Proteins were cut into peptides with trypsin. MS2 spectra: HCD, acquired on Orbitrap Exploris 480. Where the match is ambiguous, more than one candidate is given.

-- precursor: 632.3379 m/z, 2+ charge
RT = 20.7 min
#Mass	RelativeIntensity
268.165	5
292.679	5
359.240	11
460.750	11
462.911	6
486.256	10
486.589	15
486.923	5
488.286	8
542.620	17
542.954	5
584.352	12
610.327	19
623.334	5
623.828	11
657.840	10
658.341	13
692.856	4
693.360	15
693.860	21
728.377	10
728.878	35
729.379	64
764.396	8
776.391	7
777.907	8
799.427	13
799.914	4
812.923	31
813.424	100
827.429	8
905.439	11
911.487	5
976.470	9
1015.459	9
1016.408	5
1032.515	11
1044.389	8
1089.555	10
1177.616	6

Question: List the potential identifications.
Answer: TLERFEEALR 99%

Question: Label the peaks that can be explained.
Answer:
* 359.240 = y3
* 488.286 = y4
* 764.396 = y6
* 460.750 = y7++
* 776.391 = b6
* 905.439 = b7
* 976.470 = b8
* 1089.555 = b9
* 1032.515 = y8-NH3
* 623.334 = parent-H2O++
* 623.828 = parent-NH3++

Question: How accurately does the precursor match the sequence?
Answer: The deviation from the calculated m/z of 632.3382 is -0.5 ppm.